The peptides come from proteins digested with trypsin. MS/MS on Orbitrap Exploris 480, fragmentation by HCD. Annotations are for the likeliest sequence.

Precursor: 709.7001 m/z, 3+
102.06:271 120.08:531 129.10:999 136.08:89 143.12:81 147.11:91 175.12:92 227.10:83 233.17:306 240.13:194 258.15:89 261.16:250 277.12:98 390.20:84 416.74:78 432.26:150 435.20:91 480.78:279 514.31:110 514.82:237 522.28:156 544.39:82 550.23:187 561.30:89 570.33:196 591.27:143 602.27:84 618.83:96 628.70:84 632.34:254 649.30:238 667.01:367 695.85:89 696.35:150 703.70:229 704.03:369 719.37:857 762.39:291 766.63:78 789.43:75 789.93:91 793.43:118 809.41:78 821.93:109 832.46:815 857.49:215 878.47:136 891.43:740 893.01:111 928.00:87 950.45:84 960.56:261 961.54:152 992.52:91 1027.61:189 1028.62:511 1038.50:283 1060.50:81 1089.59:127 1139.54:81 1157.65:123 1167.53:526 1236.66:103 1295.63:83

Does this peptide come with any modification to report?
No, none.

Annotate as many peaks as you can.
129.10,y1-H2O
719.37,y6
832.46,y7
891.43,b7
120.08,immonium F
1167.53,b9
704.03,parent-NH3^3+
762.39,b6
1038.50,b8
480.78,y8^2+
102.06,immonium E
960.56,y8
632.34,y5
649.30,b5
703.70,parent-H2O^3+
240.13,internal EK-H2O
550.23,b4
696.35,b11-NH3^2+
432.26,y3
1089.59,y9
1236.66,y10
277.12,internal EF
618.83,y10^2+
789.93,y13^2+ isotope
147.11,y1
435.20,b3
258.15,internal EK
561.30,y4
136.08,immonium Y
695.85,b11-H2O^2+
390.20,internal LEF
1295.63,b10
1139.54,a9
416.74,y7^2+
789.43,y13^2+

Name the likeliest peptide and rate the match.
RYDDVLEFEKLSAEERK (99%)

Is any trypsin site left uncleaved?
The chain stayed uncut after R1, K10 and R16, which makes 3.

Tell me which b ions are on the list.
b3, b4, b5, b6, b7, b8, b9 and b10.